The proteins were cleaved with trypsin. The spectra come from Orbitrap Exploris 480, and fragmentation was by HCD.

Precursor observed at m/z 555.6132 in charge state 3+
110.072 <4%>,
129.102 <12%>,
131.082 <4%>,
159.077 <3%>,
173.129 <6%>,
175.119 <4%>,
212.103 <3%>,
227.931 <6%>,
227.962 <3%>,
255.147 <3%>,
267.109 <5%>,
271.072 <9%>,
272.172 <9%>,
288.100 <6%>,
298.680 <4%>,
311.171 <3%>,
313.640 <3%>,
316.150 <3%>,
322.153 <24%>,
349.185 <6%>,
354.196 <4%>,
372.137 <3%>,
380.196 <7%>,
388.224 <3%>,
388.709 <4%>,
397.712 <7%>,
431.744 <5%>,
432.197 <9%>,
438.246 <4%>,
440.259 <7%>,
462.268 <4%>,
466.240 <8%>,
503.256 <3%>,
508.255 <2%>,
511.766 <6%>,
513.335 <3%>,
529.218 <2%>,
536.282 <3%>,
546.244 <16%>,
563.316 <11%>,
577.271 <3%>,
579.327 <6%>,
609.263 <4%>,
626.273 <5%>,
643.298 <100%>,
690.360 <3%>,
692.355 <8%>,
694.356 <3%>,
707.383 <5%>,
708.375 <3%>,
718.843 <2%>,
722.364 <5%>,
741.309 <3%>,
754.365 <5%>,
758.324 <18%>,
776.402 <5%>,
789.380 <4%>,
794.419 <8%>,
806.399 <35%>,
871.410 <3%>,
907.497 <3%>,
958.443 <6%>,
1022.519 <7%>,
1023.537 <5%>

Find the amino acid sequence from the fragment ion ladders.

A neutral mass of 1663.818 Da follows from the precursor at m/z 555.6132 with charge 3+.

The y series goes from the C-terminus, and its starting value is water plus a proton (19.018):
y1 175.119: +156.101 = R
y2 272.172: +97.053 = P
y3 432.197: +160.025 = C(+57.02)
y4 546.244: +114.047 = N
y5 643.298: +97.054 = P
y6 758.324: +115.026 = D
y7 871.410: +113.086 = L/I
y8 958.443: +87.033 = S
Mass difference, last y ion to MH+: 706.38 = a stretch that the mass alone does not identify

b series, reading in from the N-terminus, initial value a proton (1.007):
b(n) 466.240: +465.233 = a stretch that the mass alone does not identify
b(n) 579.327: +113.087 = L/I
b(n) 707.383: +128.056 = Q
b(n) 794.419: +87.036 = S
b(n) 907.497: +113.078 = L/I
b(n) 1022.519: +115.022 = D

What the steps support is [465.233 Da]LQSLDPNC(cam)PR; they leave the rest open. I and L are not distinguished.

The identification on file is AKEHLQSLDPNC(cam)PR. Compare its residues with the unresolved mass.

AKEH accounts for the 465.233 gap (calc. 465.234).
The peptide's calculated mass is 1663.810 Da.

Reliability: 0.99
Fragment annotation: imm H (110.072); y1 (175.119); PN internal (212.103); y2-NH3 (255.147); EH internal (267.109); y2 (272.172); b3-H2O (311.171); y5-NH3++ (313.640); SLD internal (316.150); y5++ (322.153); b6++ (354.196); PNC(cam) internal (372.137); EHL internal (380.196); b7-H2O++ (388.709); b7++ (397.712); y3 (432.197); a4 (438.246); b4 (466.240); b9-NH3++ (503.256); EHLQ internal (508.255); b9++ (511.766); y4-NH3 (529.218); y4 (546.244); b5 (579.327); y5-NH3 (626.273); y5 (643.298); b6-NH3 (690.360); b6 (707.383); y6 (758.324); b7-H2O (776.402); b7 (794.419); y7 (871.410); b8 (907.497); y8 (958.443); b9 (1022.519)